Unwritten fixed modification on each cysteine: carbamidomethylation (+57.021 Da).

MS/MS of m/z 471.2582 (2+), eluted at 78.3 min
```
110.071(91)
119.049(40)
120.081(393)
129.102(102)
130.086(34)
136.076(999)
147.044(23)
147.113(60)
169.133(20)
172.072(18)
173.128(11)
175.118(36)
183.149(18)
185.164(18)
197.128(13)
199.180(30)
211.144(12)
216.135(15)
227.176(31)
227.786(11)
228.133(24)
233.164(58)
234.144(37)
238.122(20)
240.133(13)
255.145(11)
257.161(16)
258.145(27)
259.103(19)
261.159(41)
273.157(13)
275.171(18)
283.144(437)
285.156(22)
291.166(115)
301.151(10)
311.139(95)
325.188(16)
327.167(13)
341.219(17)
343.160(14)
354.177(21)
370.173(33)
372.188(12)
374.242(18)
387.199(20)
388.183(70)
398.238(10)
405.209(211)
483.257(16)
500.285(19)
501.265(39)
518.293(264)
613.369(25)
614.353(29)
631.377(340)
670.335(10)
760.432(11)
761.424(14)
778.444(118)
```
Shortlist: {"YFILNGSK": "high"}
Mods: none | Chemical formula: C45H68N10O12 | Monoisotopic mass: 940.5018 Da | Protein match: Complex I assembly factor ACAD9, mitochondrial (Acad9, Q8JZN5) | Measured neutral mass: 940.502 Da
Fragment assignments: 147.113 y1 +K, 234.144 y2 +S, 291.166 y3 +G, 405.209 y4 +N, 518.293 y5 +L, 631.377 y6 +I, 778.444 y7 +F, 311.139 b2 +YF, 129.102 y1-H2O, 130.086 y1-NH3, 216.135 y2-H2O, 273.157 y3-H2O, 387.199 y4-H2O, 388.183 y4-NH3, 500.285 y5-H2O, 501.265 y5-NH3, 613.369 y6-H2O, 614.353 y6-NH3, 760.432 y7-H2O, 761.424 y7-NH3, 283.144 a2, 172.072 int. NG, 199.180 int. IL-CO, 227.176 int. IL, 228.133 int. LN, 233.164 int. FI-CO, 259.103 int. NGS, 261.159 int. FI, 285.156 int. LNG, 341.219 int. ILN, 372.188 int. LNGS, 374.242 int. FIL, 398.238 int. ILNG, 120.081 imm. F, 136.076 imm. Y

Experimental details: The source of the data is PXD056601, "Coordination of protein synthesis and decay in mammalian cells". Sampled organism(s): Mus musculus. Proteolysis was carried out with trypsin. Instrument used: Orbitrap Exploris 480. Fragmentation used: HCD.